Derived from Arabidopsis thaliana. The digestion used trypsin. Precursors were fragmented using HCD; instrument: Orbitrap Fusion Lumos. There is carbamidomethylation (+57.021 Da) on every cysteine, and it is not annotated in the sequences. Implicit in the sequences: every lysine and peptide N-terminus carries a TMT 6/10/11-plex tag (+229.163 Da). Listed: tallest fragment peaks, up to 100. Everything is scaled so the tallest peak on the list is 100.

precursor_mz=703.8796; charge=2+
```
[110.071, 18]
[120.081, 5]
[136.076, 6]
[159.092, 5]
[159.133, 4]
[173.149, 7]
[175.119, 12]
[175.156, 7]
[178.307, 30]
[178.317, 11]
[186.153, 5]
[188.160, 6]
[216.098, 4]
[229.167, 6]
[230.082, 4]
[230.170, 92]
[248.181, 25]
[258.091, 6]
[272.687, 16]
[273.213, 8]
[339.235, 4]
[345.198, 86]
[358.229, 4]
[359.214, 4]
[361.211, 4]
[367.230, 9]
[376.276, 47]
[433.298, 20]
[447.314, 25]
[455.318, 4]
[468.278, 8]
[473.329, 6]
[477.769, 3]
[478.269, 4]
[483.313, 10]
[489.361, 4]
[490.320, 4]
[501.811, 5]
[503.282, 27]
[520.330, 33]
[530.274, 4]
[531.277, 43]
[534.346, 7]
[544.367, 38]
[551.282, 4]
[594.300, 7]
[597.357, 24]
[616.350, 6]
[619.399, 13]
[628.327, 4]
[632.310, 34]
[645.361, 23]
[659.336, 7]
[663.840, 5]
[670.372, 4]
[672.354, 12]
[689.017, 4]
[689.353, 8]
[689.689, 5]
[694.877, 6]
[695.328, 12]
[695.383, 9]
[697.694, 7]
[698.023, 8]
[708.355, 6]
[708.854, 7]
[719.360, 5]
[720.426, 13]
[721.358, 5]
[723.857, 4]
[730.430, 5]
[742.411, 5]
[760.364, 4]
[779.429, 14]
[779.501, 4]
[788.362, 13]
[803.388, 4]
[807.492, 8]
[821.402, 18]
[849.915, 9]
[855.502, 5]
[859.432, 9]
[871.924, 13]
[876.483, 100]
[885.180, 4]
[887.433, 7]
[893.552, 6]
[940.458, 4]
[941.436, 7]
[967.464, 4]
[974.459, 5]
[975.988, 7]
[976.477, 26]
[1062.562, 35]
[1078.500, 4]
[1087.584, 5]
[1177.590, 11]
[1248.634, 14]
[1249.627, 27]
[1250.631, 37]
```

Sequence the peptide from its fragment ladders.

The uncharged mass of the precursor at m/z 703.8796 (2+) is 1405.745 Da.

y ions, from the C-terminus, starting at water plus a proton (19.018):
y1 376.276: +357.258 = K(+229.16)
y2 433.298: +57.022 = G
y3 520.330: +87.032 = S
y4 619.399: +99.069 = V
y5 779.429: +160.030 = C(+57.02)
y6 876.483: +97.054 = P
y7 1062.562: +186.079 = W
Delta mass, final y ion to intact peptide (MH+): 344.19 = D with the terminal +229.16

b ladder, read from the N-terminal end, beginning with a proton (1.007):
b1 345.198: +344.191 = D with the terminal +229.16
b2 531.277: +186.079 = W
b3 628.327: +97.050 = P
b4 788.362: +160.035 = C(+57.02)
b5 887.433: +99.071 = V
b6 974.459: +87.026 = S
Subtract the last b ion from the whole peptide (MH+, less water): 414.28 = possibly G + K(+229.16) (order not shown)

The match is the peptide DWPCVSGK. Its calculated mass is 1405.743 Da.

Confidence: 0.99
Marked peaks:
- 159.092: immonium W
- 230.170: cleaved tag
- 345.198: b1
- 376.276: y1
- 433.298: y2
- 503.282: a2
- 520.330: y3
- 531.277: b2
- 619.399: y4
- 628.327: b3
- 694.877: prec-H2O++
- 695.383: prec-H2O++ iso1
- 760.364: a4
- 779.429: y5
- 788.362: b4
- 859.432: a5
- 876.483: y6
- 887.433: b5
- 974.459: b6
- 1062.562: y7